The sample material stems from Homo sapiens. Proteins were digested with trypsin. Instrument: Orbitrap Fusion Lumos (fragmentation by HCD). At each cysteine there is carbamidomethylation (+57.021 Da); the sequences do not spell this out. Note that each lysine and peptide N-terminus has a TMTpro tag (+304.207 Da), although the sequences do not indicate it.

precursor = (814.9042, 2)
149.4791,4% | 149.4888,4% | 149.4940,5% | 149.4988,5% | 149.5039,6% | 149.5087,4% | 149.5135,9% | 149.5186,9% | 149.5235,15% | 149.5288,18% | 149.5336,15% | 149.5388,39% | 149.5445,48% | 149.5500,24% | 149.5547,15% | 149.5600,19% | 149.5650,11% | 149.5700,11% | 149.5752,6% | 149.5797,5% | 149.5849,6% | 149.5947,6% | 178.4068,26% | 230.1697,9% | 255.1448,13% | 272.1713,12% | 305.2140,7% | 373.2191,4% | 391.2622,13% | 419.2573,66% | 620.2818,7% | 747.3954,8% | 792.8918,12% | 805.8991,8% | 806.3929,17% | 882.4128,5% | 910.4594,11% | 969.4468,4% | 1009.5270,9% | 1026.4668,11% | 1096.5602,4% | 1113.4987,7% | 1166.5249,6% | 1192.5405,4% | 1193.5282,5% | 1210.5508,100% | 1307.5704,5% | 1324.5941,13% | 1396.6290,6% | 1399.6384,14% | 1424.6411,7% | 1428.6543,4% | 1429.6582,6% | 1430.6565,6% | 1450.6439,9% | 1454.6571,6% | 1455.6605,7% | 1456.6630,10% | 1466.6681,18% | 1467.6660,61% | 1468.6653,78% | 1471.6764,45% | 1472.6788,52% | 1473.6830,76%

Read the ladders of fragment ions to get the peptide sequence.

Precursor: m/z 814.9042; charge: 2+; neutral mass: 1627.794 Da.

The y series is read from the C-terminus and starts from water plus a proton (19.018):
y2 272.1713: +253.1535 = a gap that may be P + R (this step gives no order)
y3 373.2191: +101.0478 = T
y5 620.2818: +247.0627 = a gap that may be C(+57.02) + S (this step gives no order)
y7 882.4128: +262.1310 = a gap that may be V + Y (this step gives no order)
y8 969.4468: +87.0340 = S
y9 1026.4668: +57.0200 = G
y10 1113.4987: +87.0319 = S
y11 1210.5508: +97.0521 = P
From the last y ion up to MH+: 418.25 = N with the terminal +304.21

b-ion ladder, read starting at the N-terminus, from a single proton (1.007):
b1 419.2573: +418.2500 = N with the terminal +304.21
b? 747.3954: +328.1381 = a gap, left open
b? 910.4594: +163.0640 = Y
b? 1009.5270: +99.0676 = V
b? 1096.5602: +87.0332 = S

The complement of y 373.2191 lies 160.03 from b 1096.5602: C(+57.02)

That gives NPSGSYVSCT{253.1535}; these steps do not settle the rest.

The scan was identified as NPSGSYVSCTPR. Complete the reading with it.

PR weighs 253.154, for the gap of 253.1535.
Whole peptide: calculated 1627.795 Da, measured 1627.794.

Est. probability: 0.99
Assignments: 272.1713: y(2), 373.2191: y(3), 620.2818: y(5), 882.4128: y(7), 969.4468: y(8), 1026.4668: y(9), 1113.4987: y(10), 1210.5508: y(11), 419.2573: b(1), 747.3954: b(5), 910.4594: b(6), 1009.5270: b(7), 1096.5602: b(8), 255.1448: y(2)-NH3, 1192.5405: y(11)-H2O, 1193.5282: y(11)-NH3, 391.2622: a(1), 805.8991: prec-H2O(2+), 806.3929: prec-NH3(2+), 305.2140: tag ion